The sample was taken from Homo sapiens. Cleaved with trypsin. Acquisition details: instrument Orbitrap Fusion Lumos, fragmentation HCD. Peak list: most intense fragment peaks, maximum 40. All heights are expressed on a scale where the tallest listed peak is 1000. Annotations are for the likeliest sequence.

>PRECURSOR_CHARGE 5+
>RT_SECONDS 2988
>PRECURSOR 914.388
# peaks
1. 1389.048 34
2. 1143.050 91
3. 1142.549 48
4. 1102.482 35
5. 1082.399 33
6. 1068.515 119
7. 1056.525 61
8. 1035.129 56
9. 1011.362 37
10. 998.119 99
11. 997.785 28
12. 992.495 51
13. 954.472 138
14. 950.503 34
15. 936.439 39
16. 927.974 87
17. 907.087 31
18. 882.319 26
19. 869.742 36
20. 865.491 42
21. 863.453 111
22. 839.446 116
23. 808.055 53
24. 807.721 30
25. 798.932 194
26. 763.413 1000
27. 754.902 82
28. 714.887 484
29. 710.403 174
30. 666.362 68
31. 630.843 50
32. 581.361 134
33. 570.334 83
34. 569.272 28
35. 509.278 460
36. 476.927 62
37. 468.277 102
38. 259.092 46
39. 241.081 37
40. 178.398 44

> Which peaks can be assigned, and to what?
570.33 y6; 950.50 y10; 630.84 y13^2+ +GPR; 666.36 y14^2+ +A; 714.89 y15^2+ +P; 476.93 y15^3+; 763.41 y16^2+ +P; 509.28 y16^3+; 798.93 y17^2+ +A; 863.45 y18^2+ +E; 927.97 y19^2+ +E; 992.50 y20^2+ +E; 1056.53 y22^2+ +GA; 1142.55 y24^2+ +GD; 807.72 y25^3+ +H; 869.74 y27^3+ +GE; 936.44 y29^3+ +AE; 468.28 b1 +[TMTpro]-Y; 581.36 b2 +L; 710.40 b3 +E; 839.45 b4 +E; 954.47 b5 +D; 1068.52 b6 +N; 754.90 y16-NH3^2+; 241.08 internal-EE-H2O; 259.09 internal-EE; 808.06 y25^3+ iso1; 1143.05 y24^2+ iso1

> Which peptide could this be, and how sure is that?
[TMTpro]-YLEEDNS[Phospho]DES[Phospho]DAEGEHGDGAEEEAPPAGPRPGPEPAGLGR, probability 0.99

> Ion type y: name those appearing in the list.
y6, y10, y13, y14, y15, y16, y17, y18, y19, y20, y22, y24, y25, y27 and y29.